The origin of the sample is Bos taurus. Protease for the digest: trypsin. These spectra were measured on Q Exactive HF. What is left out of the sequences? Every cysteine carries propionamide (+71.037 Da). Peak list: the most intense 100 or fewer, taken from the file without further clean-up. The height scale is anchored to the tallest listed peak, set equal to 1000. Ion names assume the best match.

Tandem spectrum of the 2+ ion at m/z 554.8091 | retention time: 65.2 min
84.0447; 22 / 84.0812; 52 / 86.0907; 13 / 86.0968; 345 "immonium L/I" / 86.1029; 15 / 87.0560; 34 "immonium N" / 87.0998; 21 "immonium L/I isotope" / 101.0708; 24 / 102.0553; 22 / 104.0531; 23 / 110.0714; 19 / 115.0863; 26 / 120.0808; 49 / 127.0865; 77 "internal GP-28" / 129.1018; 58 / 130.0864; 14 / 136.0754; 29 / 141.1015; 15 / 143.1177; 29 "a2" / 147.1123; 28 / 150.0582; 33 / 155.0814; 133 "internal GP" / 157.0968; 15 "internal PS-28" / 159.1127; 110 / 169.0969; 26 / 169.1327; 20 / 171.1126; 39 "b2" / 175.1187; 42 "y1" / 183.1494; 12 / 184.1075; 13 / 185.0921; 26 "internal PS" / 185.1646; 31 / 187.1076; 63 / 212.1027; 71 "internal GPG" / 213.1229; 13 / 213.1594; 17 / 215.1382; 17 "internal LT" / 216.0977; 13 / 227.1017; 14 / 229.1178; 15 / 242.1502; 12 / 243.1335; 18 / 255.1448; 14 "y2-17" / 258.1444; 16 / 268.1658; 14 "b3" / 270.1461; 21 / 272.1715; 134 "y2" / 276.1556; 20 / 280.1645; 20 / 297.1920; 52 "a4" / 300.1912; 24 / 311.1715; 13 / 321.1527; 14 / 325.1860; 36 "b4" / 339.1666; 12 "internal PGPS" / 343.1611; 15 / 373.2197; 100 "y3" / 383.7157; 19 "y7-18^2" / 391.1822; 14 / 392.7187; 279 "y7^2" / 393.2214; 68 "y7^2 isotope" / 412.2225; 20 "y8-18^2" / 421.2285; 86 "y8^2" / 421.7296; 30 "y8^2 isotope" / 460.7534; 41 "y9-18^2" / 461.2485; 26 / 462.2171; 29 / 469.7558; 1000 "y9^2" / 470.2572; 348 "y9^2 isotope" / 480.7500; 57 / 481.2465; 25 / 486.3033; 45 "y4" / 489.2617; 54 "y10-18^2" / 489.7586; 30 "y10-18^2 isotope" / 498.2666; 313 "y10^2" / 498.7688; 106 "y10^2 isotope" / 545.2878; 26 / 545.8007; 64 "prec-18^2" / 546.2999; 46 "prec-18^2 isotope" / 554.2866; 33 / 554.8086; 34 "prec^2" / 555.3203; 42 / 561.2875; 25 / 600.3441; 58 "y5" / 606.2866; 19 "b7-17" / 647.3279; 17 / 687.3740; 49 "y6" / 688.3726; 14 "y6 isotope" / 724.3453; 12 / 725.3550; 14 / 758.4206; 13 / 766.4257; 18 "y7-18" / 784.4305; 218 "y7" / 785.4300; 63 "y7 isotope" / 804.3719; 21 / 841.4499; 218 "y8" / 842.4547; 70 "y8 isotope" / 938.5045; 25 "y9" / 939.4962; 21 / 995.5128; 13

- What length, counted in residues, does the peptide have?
  A total of 11 residues.

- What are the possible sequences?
  LGPGPSNLTPR
P(correct): 99%

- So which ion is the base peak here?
  It is y9^2 at m/z 469.7558: the last 9 residues (PGPSNLTPR), charge 2+.